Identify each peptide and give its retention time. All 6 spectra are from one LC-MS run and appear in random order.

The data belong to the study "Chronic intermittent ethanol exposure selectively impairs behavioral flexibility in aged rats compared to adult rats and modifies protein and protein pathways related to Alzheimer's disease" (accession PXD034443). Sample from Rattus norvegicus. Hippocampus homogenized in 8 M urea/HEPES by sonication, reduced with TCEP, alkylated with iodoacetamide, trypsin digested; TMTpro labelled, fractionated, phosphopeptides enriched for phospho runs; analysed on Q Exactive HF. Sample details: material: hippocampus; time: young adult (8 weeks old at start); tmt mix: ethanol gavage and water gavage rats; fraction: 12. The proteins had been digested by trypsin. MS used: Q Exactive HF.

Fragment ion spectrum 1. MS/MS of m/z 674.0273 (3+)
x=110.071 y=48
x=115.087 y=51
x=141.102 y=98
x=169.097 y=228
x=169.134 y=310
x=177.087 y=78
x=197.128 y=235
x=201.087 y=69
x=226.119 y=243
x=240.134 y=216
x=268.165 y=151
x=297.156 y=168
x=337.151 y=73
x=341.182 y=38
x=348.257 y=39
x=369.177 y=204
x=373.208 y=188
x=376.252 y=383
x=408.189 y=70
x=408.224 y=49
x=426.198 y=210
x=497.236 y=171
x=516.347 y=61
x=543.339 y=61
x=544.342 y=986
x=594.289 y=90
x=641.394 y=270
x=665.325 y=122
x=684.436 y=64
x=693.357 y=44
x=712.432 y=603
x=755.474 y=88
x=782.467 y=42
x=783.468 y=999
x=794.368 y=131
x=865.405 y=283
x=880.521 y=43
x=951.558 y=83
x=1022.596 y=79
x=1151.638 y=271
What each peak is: 177.09 = y2; 373.21 = y4; 376.25 = b1; 544.34 = b3; 641.39 = b4; 712.43 = b5; 783.47 = b6; 880.52 = b7; 951.56 = b8; 1022.60 = b9; 1151.64 = b10; 348.26 = a1; 516.35 = a3; 684.44 = a5; 755.47 = a6; 141.10 = internal PA-CO; 169.10 = internal PA; 169.13 = internal PV-CO; 197.13 = internal PV; 201.09 = internal AE; 226.12 = internal PQ; 240.13 = internal APA; 268.17 = internal APV; 297.16 = internal PQA; 369.18 = internal PAAE; 408.22 = internal PAPAA; 426.20 = internal AEPQ; 497.24 = internal PQAEA; 594.29 = internal PAAEPQ
Putative peptide: [+304.2071]-APAPAAPAAEPQAEAPVAS, very high
RT: 65.1 min

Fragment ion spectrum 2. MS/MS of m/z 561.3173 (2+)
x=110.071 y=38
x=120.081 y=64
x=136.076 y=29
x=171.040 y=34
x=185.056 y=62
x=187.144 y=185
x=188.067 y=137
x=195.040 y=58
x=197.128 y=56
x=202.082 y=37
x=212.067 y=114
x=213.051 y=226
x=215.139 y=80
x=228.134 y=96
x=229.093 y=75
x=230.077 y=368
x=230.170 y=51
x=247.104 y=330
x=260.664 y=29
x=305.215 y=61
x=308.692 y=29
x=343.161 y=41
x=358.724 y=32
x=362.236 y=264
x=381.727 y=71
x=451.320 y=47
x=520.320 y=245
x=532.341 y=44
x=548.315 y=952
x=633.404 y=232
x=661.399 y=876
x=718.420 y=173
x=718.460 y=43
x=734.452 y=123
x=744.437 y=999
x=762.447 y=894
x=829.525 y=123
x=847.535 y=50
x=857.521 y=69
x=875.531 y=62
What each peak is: 247.10 = y2; 362.24 = b1; 548.32 = b2; 661.40 = b3; 762.45 = b4; 875.53 = b5; 229.09 = y2-H2O; 230.08 = y2-NH3; 343.16 = y3-NH3; 744.44 = b4-H2O; 857.52 = b5-H2O; 520.32 = a2; 633.40 = a3; 734.45 = a4; 847.54 = a5; 187.14 = internal LT-CO; 197.13 = internal LT-H2O; 215.14 = internal LT; 228.13 = internal IN; 305.22 = cleaved tag
Putative peptide: [+304.2071]-GWLTINN, very high
RT: 84.9 min

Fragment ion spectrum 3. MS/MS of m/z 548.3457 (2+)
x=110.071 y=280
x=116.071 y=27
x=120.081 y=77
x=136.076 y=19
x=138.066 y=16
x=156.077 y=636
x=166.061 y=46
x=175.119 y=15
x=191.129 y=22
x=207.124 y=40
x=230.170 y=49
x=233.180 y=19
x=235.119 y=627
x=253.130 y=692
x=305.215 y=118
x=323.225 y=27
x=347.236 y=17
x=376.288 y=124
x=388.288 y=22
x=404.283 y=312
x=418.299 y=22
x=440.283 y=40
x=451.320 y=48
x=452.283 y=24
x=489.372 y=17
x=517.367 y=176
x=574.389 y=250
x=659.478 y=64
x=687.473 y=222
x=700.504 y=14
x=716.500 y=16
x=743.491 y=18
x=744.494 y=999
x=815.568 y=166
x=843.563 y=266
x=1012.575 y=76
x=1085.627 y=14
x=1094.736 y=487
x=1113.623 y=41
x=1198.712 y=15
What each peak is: 156.08 = y1; 253.13 = y2; 404.28 = b1; 517.37 = b2; 574.39 = b3; 687.47 = b4; 744.49 = b5; 843.56 = b6; 138.07 = y1-H2O; 235.12 = y2-H2O; 376.29 = a1; 489.37 = a2; 659.48 = a4; 716.50 = a5; 815.57 = a6; 110.07 = immonium H; 305.22 = cleaved tag
Putative peptide: [+304.2071]-VIGLGVPH, very high
RT: 71.4 min

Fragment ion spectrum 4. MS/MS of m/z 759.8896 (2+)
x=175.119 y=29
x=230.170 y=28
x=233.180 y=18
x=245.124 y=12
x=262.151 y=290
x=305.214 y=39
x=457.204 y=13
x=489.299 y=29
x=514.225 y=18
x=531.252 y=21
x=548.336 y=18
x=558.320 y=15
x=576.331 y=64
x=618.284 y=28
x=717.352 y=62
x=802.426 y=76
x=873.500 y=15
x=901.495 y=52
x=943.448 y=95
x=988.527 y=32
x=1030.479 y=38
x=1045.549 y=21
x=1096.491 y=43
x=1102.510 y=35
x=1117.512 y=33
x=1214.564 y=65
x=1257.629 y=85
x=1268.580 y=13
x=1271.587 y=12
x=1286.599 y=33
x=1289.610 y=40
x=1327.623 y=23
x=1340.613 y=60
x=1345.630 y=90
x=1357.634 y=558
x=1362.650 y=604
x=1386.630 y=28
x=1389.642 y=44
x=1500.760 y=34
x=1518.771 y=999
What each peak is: 175.12 = y1; 262.15 = y2; 531.25 = y5; 618.28 = y6; 717.35 = y7; 943.45 = y9; 1030.48 = y10; 1117.51 = y11; 489.30 = b2; 576.33 = b3; 802.43 = b5; 901.50 = b6; 988.53 = b7; 1045.55 = b8; 1257.63 = b10; 245.12 = y2-NH3; 457.20 = y4-NH3; 514.23 = y5-NH3; 558.32 = b3-H2O; 548.34 = a3; 873.50 = a6; 1518.77 = parent; 305.21 = cleaved tag
Putative peptide: [+304.2071]-PSSPEVSGPDSR, very high
RT: 35.2 min

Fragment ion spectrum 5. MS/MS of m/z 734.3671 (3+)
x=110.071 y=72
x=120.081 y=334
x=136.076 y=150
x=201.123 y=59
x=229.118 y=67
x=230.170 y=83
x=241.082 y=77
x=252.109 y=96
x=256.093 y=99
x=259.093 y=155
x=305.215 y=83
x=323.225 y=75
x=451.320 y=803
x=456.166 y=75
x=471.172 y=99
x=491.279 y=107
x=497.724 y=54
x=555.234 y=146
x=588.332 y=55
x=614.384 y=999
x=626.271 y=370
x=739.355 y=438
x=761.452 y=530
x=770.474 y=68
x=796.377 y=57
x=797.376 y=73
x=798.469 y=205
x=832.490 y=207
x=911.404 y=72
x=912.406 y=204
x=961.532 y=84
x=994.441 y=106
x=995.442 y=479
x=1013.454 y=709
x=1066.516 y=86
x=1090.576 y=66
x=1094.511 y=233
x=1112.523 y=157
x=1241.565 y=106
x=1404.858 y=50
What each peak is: 451.32 = y1; 614.38 = y2; 761.45 = y3; 832.49 = y4; 961.53 = y5; 1090.58 = y6; 252.11 = b2; 456.17 = b4; 555.23 = b5; 626.27 = b6; 739.36 = b7; 796.38 = b8; 911.40 = b9; 994.44 = b10-H2O; 497.72 = b10-H2O 2+; 201.12 = internal TV; 229.12 = internal VE; 241.08 = internal EE-H2O; 259.09 = internal EE; 110.07 = immonium H; 120.08 = immonium F; 136.08 = immonium Y; 305.22 = cleaved tag
Putative peptide: NHGM[+15.9949]VALGDTVEEAFYK[+304.2071], very high
RT: 67.2 min

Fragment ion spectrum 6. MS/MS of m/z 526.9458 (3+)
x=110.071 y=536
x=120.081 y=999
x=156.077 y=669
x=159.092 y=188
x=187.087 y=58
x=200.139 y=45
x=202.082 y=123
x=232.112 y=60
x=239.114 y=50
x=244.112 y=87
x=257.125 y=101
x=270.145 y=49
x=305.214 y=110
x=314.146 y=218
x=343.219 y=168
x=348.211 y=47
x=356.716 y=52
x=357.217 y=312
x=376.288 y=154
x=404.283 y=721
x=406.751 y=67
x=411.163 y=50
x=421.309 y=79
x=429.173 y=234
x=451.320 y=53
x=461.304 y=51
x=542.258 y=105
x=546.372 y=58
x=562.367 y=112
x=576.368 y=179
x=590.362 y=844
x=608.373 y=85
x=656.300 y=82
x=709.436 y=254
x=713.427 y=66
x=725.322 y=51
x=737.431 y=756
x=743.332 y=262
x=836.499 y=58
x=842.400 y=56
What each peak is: 156.08 = y1; 257.13 = y2; 314.15 = y3; 429.17 = y4; 542.26 = y5; 656.30 = y6; 743.33 = y7; 842.40 = y8; 404.28 = b1; 590.36 = b2; 737.43 = b3; 836.50 = b4; 239.11 = y2-H2O; 411.16 = y4-H2O; 725.32 = y7-H2O; 376.29 = a1; 562.37 = a2; 709.44 = a3; 202.08 = internal SN; 110.07 = immonium H; 120.08 = immonium F; 159.09 = immonium W; 305.21 = cleaved tag
Putative peptide: [+304.2071]-VWFVSNIDGTH, very high
RT: 86.9 min